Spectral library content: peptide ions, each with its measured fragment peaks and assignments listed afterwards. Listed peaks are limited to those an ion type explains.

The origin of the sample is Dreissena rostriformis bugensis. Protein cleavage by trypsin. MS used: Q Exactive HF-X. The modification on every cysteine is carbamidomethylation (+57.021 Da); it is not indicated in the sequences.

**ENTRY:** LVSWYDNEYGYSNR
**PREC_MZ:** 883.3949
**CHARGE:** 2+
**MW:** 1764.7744
136.08/22 (imm Y)
159.09/48 (imm W)
175.12/21 (y1)
185.16/77 (a2)
213.16/47 (b2)
216.10/5 (internal NE-CO)
244.09/4 (internal NE)
246.12/48 (internal SW-CO)
256.11/7 (internal SW-H2O)
274.12/54 (internal SW)
279.10/4 (internal YD)
282.18/8 (b3-H2O)
289.16/7 (y2)
300.19/22 (b3)
322.15/8 (internal WY-CO)
350.15/4 (internal WY)
359.16/4 (y3-NH3)
376.19/27 (y3)
419.17/4 (internal SWY-H2O)
437.18/5 (internal SWY)
468.26/7 (b4-H2O)
539.26/12 (y4)
596.28/54 (y5)
631.32/3 (b5-H2O)
759.34/64 (y6)
870.37/6 (y7-H2O)
888.39/21 (y7)
985.41/7 (y8-NH3)
1002.42/58 (y8)
1100.44/10 (y9-NH3)
1117.45/77 (y9)
1263.50/12 (y10-NH3)
1280.52/100 (y10)
1553.62/41 (y12)
//
Confidence: secure

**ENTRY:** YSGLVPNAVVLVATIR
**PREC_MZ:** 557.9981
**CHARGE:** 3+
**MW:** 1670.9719
136.08/32 (imm Y)
171.11/7 (internal GL)
175.12/30 (y1)
185.16/19 (internal LV-CO)
212.10/33 (internal PN)
213.16/14 (internal LV)
223.11/17 (a2)
251.10/8 (b2)
258.14/14 (internal SGL)
271.18/10 (y2-NH3)
283.14/43 (internal PNA)
290.11/10 (b3-H2O)
308.12/11 (b3)
311.17/8 (internal VPN)
357.21/12 (internal SGLV)
382.21/24 (internal VPNA)
389.25/14 (y3)
393.21/12 (a4)
421.21/12 (b4)
460.29/49 (y4)
481.27/15 (internal PNAVV)
492.28/11 (a5)
520.27/25 (b5)
617.33/9 (b6)
672.44/77 (y6)
731.37/16 (b7)
771.51/100 (y7)
802.40/24 (b8)
870.58/15 (y8)
901.47/11 (b9)
//
Confidence: secure